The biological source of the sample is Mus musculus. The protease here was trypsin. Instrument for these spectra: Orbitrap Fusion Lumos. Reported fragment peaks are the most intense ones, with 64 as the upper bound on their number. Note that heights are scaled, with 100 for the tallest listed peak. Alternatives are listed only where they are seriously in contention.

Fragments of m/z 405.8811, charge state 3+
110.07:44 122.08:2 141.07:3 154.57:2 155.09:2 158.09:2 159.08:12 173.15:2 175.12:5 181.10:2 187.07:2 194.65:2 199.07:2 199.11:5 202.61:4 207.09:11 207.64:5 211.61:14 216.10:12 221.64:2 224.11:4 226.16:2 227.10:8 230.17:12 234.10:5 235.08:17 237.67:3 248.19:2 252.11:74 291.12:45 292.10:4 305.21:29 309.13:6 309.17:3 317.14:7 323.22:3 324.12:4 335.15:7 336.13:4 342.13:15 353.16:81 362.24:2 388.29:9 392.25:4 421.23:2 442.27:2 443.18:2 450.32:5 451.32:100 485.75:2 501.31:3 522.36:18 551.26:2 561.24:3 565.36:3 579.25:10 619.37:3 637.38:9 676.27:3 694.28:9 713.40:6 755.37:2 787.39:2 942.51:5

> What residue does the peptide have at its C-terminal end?
Lysine [K].

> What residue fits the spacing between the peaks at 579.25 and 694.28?
Gap: 115.03 | Match: aspartate (D) | Residue mass: 115.03

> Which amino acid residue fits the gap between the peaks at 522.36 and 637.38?
Gap: 115.02 | Match: aspartate (D) | Residue mass: 115.03

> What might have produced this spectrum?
{"HNTPEDAK(tmtpro)": "98%"}

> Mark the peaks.
451.32 y1; 226.16 y1^2+; 522.36 y2; 637.38 y3; 252.11 b2; 353.16 b3; 579.25 b5; 694.28 b6; 619.37 y3-H2O; 234.10 b2-H2O; 235.08 b2-NH3; 335.15 b3-H2O; 336.13 b3-NH3; 561.24 b5-H2O; 676.27 b6-H2O; 224.11 a2; 551.26 a5; 159.08 internal-DA-CO; 181.10 internal-TP-H2O; 187.07 internal-DA; 199.11 internal-TP; 216.10 internal-NT; 227.10 internal-PE; 324.12 internal-PED-H2O; 342.13 internal-PED; 443.18 internal-TPED; 110.07 immonium H; 305.21 cleaved tag